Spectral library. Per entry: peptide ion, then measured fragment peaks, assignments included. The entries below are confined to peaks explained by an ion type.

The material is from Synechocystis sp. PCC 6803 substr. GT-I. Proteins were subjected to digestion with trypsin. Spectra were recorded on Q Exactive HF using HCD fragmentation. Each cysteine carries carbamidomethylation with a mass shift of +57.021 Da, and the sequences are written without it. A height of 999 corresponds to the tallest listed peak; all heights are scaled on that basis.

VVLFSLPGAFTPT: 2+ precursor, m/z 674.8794
• 120.081;104 [imm(F)]
• 155.081;18 [int. PG]
• 171.149;114 [a(2)]
• 199.108;56 [y(2)-H2O]
• 199.144;173 [b(2)]
• 213.160;27 [int. VL]
• 217.119;999 [y(2)]
• 226.119;62 [int. PGA]
• 233.165;26 [int. LF-CO]
• 261.160;26 [int. LF]
• 300.156;18 [y(3)-H2O]
• 312.228;75 [b(3)]
• 318.166;79 [y(3)]
• 330.181;54 [int. LFS-H2O]
• 348.192;27 [int. LFS]
• 360.228;18 [int. VLF]
• 373.187;70 [int. PGAF]
• 431.302;13 [a(4)]
• 447.225;13 [y(4)-H2O]
• 447.260;23 [int. VLFS]
• 459.297;13 [b(4)]
• 474.235;130 [int. PGAFT]
• 528.319;35 [b(5)-H2O]
• 546.331;23 [b(5)]
• 641.403;22 [b(6)-H2O]
• 659.412;33 [b(6)]
• 672.331;59 [y(7)-H2O]
• 690.346;96 [y(7)]
• 866.517;14 [b(9)-H2O]
Conf.: 99%

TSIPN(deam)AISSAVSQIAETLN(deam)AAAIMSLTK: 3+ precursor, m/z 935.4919
• 213.087;48 [int. PN(deam)]
• 216.098;120 [int. SQ]
• 284.124;179 [int. PN(deam)A]
• 284.161;316 [b(3)-H2O]
• 302.170;81 [b(3)]
• 314.171;35 [int. IAE]
• 397.209;142 [int. IPN(deam)A]
• 448.277;136 [y(4)]
• 484.239;31 [int. PN(deam)AIS]
• 579.317;167 [y(5)]
• 585.285;85 [b(6)]
• 692.400;113 [y(6)]
• 698.371;117 [b(7)]
• 763.439;151 [y(7)]
• 834.474;338 [y(8)]
• 905.513;146 [y(9)]
• 943.469;46 [b(10)]
• 1002.538;33 [y(10)-H2O]
• 1020.539;999 [y(10)]
• 1024.529;49 [b(11)-H2O]
• 1042.537;45 [b(11)]
• 1133.625;348 [y(11)]
• 1234.673;233 [y(12)]
• 1239.619;42 [b(13)-H2O]
• 1252.153;85 [y(25)++]
• 1257.632;158 [b(13)]
• 1345.699;31 [y(13)-H2O]
• 1363.714;163 [y(13)]
• 1416.734;38 [y(14)-H2O]
• 1434.758;211 [y(14)]
• 1547.833;40 [y(15)]
Conf.: 95%